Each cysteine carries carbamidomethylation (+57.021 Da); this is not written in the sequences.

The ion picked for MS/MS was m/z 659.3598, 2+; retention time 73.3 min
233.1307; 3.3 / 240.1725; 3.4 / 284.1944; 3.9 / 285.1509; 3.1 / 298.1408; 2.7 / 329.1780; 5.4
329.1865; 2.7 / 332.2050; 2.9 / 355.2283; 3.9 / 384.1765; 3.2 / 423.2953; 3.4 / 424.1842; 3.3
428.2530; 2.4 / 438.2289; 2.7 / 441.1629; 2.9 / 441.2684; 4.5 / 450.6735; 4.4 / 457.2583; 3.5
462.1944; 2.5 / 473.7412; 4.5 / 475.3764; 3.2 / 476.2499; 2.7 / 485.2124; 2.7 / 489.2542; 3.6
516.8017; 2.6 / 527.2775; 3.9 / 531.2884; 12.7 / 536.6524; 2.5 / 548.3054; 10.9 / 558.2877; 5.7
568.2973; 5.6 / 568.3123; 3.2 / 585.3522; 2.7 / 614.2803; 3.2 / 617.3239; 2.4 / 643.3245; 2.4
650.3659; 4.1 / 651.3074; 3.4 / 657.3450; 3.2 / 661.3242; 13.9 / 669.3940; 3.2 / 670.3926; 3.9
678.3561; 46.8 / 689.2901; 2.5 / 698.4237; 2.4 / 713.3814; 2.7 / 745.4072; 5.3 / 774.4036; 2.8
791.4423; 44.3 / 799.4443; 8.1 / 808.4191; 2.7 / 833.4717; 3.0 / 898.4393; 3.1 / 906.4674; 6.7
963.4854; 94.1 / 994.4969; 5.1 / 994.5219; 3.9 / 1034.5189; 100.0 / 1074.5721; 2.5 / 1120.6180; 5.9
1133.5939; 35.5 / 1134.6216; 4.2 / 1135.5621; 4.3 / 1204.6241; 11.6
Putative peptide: IAVAGDLFQLDR (99%)
Modifications: none
Chemical formula: C59H96N16O18
Share of listed intensity explained: 69%
Bonds covered: 8 of 11
Protein match: Growth arrest-specific protein 6 (GAS6, A0A3Q1MAA6)
Ions assigned:
284.1944,b3+
355.2283,b4+
473.7412,y8-NH3++
527.2775,b6+
531.2884,y4+
558.2877,y10-H2O++
650.3659,p-H2O++
661.3242,y5-NH3+
678.3561,y5+
774.4036,y6-NH3+
791.4423,y6+
906.4674,y7+
963.4854,y8+
1034.5189,y9+
1133.5939,y10+
1204.6241,y11+

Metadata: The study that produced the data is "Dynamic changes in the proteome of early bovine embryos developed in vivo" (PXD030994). The sample was obtained from Bos taurus. enzyme=trypsin. Source instrument: timsTOF Pro.